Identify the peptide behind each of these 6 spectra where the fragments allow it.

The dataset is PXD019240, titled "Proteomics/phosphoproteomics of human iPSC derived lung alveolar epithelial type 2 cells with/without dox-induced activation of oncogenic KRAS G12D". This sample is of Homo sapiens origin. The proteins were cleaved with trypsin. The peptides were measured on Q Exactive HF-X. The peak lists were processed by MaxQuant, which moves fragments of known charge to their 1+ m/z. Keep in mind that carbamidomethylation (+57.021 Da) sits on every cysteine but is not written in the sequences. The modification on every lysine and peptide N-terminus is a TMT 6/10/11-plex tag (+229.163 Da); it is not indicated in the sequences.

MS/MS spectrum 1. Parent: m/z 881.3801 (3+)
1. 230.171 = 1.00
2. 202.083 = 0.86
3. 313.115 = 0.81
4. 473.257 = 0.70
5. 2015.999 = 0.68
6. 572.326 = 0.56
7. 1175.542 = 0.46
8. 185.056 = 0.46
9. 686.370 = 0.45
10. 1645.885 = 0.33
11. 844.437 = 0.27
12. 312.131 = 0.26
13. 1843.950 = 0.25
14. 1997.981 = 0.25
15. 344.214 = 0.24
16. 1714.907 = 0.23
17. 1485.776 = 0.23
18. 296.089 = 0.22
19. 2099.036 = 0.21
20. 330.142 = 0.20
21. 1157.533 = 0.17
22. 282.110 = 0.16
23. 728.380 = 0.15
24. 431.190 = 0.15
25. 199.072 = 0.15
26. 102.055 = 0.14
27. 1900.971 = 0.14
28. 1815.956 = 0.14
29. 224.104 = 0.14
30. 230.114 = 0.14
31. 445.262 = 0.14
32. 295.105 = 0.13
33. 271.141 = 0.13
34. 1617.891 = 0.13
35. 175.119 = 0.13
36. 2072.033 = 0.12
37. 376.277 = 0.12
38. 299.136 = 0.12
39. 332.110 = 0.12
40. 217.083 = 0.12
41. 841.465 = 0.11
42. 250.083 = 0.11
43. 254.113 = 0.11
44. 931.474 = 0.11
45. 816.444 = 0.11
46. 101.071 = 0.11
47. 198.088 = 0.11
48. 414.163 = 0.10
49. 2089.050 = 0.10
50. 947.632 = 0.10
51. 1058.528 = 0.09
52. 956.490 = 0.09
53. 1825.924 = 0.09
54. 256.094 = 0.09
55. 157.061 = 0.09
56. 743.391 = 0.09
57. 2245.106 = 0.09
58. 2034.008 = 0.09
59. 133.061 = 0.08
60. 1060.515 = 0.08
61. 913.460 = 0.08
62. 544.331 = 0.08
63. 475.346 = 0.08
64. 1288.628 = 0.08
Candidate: NEVNGTSEDIKS(ph)EGDTQS(ph)N
Assignment confidence: 0.95
Species: Homo sapiens
Stretches of unproven order: S12-S18
Interpreted peaks:
133.061 y1
344.214 b1
473.257 b2
572.326 b3
686.370 b4
743.391 b5
844.437 b6
931.474 b7
1060.515 b8
1175.542 b9
1288.628 b10
1645.885 b11
202.083 y2-98
330.142 y3-98
431.190 y4-98
913.460 b7-18
1157.533 b9-18
1714.907 b12-98
1843.950 b13-98
1900.971 b14-98
2015.999 b15-98
2245.106 b17-98
445.262 a2
544.331 a3
816.444 a6
1617.891 a11
199.072 int(SE-18)
217.083 int(SE)
230.114 int(TQ)
271.141 int(VNG)
332.110 int(SED)
101.071 imm. Q
102.055 imm. E
230.171 whole tag

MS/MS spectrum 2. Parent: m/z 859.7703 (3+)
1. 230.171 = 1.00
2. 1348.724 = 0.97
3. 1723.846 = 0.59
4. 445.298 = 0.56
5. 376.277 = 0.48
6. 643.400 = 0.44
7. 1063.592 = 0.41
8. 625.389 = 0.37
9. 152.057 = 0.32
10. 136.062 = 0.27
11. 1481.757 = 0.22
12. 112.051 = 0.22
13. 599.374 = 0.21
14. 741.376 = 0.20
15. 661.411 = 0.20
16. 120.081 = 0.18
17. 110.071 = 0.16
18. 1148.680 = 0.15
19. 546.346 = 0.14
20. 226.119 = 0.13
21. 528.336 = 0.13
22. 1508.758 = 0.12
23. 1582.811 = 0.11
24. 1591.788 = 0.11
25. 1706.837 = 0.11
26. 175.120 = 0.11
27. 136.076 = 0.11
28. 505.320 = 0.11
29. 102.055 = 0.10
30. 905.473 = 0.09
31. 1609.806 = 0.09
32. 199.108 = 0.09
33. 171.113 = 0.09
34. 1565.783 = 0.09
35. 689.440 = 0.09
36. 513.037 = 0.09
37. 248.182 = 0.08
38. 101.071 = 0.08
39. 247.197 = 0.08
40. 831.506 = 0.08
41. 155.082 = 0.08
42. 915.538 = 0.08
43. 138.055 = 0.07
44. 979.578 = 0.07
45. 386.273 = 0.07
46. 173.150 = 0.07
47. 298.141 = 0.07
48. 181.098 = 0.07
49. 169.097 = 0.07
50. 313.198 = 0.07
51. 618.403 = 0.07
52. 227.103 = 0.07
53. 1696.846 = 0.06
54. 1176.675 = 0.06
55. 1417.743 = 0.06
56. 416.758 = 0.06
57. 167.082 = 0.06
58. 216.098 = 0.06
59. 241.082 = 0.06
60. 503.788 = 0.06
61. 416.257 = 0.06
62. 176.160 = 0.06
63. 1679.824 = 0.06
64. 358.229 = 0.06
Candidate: RYPNVFGIGDCTNLPTS(ph)K
Assignment confidence: 0.98
Species: Homo sapiens
Stretches of unproven order: Y2-F6, G9-D10, P15-S17
Interpreted peaks:
376.277 y1
741.376 y4
386.273 b1
503.788 b6(2+)
1063.592 b7
1176.675 b8
1348.724 b10
1508.758 b11
1609.806 b12
1723.846 b13
445.298 y2-98
546.346 y3-98
643.400 y4-98
1591.788 b12-18
1148.680 a8
171.113 int(GI)
181.098 int(PT-18)
199.108 int(PT)
216.098 int(TN)
120.081 imm. F
136.076 imm. Y
230.171 whole tag

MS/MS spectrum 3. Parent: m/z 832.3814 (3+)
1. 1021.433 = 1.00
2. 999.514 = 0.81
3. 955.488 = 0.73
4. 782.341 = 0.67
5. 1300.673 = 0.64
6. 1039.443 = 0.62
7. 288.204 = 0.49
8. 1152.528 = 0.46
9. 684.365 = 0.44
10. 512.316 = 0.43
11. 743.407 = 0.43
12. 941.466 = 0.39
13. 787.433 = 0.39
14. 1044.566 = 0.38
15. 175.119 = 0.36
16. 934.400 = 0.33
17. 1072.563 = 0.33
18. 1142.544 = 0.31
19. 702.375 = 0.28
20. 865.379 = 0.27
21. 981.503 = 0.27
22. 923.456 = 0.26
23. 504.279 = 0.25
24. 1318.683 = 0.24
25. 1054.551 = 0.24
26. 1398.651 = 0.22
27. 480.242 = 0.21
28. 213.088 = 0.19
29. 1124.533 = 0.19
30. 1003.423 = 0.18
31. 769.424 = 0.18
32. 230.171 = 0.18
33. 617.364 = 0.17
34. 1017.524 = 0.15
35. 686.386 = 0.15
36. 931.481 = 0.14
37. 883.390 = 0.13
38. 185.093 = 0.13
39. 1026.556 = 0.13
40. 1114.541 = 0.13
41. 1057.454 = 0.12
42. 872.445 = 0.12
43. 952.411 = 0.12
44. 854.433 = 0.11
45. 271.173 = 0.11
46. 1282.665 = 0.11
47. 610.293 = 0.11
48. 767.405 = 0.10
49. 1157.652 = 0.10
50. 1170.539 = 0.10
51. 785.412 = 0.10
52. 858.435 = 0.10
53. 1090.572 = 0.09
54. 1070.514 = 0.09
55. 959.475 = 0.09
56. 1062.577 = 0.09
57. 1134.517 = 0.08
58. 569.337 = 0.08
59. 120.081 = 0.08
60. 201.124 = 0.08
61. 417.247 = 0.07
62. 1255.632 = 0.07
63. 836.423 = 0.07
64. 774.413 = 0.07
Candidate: RGS(ph)GDTSSLIDPDTS(ph)LSELR
Assignment confidence: 0.95
Species: Homo sapiens
Stretches of unproven order: R1-S3, G4-D5, I10-D11, P12-S15
Interpreted peaks:
175.119 y1
288.204 y2
417.247 y3
504.279 y4
617.364 y5
610.293 b3
782.341 b5
883.390 b6
1057.454 b8
1170.539 b9
1398.651 b11
686.386 y6-98
787.433 y7-98
999.514 y9-98
1114.541 y10-98
512.316 b3-98
569.337 b4-98
684.365 b5-98
785.412 b6-98
865.379 b6-18
872.445 b7-98
952.411 b7-18
959.475 b8-98
1039.443 b8-18
480.242 b8-98(2+)
1072.563 b9-98
1152.528 b9-18
1300.673 b11-98
1142.544 a9
185.093 int(DP-28)
201.124 int(SL)
213.088 int(DP)
230.171 whole tag

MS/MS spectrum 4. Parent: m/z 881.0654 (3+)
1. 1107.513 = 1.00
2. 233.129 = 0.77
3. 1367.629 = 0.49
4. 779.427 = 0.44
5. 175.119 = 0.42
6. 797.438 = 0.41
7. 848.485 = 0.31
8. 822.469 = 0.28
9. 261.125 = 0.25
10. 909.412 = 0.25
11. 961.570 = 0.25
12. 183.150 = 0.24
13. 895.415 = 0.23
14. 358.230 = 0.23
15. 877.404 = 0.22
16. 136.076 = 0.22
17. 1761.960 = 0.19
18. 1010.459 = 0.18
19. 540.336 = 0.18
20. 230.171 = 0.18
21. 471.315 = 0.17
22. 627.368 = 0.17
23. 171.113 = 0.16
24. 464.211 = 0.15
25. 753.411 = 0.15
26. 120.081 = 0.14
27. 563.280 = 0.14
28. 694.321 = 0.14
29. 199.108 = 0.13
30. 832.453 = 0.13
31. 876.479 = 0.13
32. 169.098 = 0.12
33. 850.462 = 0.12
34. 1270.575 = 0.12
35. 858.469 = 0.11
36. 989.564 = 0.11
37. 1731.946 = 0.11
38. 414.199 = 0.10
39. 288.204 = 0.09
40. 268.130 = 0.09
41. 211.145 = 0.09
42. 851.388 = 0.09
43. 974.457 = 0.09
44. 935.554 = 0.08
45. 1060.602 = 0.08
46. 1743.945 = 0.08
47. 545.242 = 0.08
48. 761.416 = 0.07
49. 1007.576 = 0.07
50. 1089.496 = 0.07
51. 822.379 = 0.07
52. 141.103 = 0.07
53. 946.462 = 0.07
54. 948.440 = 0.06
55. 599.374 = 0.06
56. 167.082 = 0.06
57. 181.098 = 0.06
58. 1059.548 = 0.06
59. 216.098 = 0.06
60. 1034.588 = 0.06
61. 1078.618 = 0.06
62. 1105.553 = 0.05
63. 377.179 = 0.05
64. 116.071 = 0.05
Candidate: QLS(ph)STS(ph)PLAPYPTSQMVSSDR
Assignment confidence: 0.55
Alternatives: QLS(ph)ST(ph)SPLAPYPTSQMVSSDR [0.15]; QLSS(ph)TS(ph)PLAPYPTSQMVSSDR [0.15]; QLSST(ph)S(ph)PLAPYPTSQMVSSDR [0.05]
Species: Homo sapiens
Interpreted peaks under the best match:
175.119 y1
377.179 y3
464.211 y4
563.280 y5
694.321 y6
822.379 y7
909.412 y8
1010.459 y9
1107.513 y10
1270.575 y11
1367.629 y12
358.230 b1
471.315 b2
1089.496 y10-18
540.336 b3-98
627.368 b4-98
895.415 b6-98
1105.553 b8-98
414.199 int(PTSQ)
545.242 int(PTSQM)
136.076 imm. Y
230.171 whole tag

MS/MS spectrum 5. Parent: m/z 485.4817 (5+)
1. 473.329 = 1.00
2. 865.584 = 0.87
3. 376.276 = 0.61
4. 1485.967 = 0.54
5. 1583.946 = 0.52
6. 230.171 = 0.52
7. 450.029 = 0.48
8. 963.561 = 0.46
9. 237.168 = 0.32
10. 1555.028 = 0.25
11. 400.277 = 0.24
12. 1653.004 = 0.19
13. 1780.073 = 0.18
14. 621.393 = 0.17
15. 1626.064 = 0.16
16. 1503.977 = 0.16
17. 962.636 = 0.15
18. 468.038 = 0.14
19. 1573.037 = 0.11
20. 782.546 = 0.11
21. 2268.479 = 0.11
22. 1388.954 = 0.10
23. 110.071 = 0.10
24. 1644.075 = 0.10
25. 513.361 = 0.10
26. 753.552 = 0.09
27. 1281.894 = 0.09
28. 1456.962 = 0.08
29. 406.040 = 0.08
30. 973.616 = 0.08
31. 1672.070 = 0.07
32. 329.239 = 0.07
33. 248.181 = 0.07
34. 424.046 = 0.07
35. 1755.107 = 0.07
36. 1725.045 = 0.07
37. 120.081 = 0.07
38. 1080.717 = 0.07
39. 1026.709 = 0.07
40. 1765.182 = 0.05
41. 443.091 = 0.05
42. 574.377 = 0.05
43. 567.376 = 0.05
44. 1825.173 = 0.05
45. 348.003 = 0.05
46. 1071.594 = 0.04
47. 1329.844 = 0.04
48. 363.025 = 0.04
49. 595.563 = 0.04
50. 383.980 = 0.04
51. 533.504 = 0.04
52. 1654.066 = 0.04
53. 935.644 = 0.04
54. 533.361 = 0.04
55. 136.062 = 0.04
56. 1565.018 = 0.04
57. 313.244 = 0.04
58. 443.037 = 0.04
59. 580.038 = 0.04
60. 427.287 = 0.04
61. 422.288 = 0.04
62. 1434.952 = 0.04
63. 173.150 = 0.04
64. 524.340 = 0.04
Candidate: VAIIRT(ph)PPKS(ph)PATPK
Assignment confidence: 0.90
Alternatives: VAIIRT(ph)PPKSPAT(ph)PK [0.05]
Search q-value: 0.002
Species: Homo sapiens
Stretches of unproven order: I4-R5, P7-A12
Interpreted peaks under the best match:
376.276 y1
473.329 y2
237.168 y2(2+)
574.377 y3
329.239 b1
400.277 b2
513.361 b3
782.546 b5
963.561 b6
865.584 b6-98
962.636 b7-98
1583.946 b10-98
230.171 whole tag

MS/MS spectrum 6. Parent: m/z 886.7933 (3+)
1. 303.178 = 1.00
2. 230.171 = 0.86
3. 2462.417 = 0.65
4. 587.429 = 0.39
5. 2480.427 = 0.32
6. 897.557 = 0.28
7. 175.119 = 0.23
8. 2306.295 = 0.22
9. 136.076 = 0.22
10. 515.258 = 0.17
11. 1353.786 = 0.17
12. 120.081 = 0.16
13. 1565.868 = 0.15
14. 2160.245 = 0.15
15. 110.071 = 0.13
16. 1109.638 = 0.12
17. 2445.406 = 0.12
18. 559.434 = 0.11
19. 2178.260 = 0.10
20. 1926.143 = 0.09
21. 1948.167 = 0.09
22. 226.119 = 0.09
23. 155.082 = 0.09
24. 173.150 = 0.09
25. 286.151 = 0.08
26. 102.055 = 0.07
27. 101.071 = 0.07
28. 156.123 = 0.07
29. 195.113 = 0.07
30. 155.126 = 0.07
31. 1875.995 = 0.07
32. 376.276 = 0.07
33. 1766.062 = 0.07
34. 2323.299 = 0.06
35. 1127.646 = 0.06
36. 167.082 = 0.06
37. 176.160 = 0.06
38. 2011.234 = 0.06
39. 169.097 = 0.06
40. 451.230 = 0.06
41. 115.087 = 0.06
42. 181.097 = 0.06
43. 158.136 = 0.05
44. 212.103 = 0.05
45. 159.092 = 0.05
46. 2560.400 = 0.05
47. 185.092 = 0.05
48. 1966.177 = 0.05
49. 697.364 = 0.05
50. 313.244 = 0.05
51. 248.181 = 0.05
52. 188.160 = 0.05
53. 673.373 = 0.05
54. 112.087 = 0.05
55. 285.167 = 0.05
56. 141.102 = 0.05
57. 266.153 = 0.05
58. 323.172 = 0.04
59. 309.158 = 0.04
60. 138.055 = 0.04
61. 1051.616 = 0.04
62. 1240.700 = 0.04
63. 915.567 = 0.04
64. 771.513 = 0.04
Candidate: KPSGS(ph)PDLWKLS(ph)PDQR
Assignment confidence: 0.95
Alternatives: KPS(ph)GSPDLWKLS(ph)PDQR [0.05]
Species: Homo sapiens
Stretches of unproven order: P2-S3, G4-S12, P13-D14
Interpreted peaks under the best match:
175.119 y1
303.178 y2
515.258 y4
587.429 b1
771.513 b3
285.167 y2-18
286.151 y2-17
697.364 y6-98
1240.700 y8-98
1353.786 y9-98
1565.868 y11-98
897.557 b5-98
1109.638 b7-98
1766.062 b10-98
559.434 a1
101.071 imm. Q
112.087 imm. R-17
159.092 imm. W
230.171 whole tag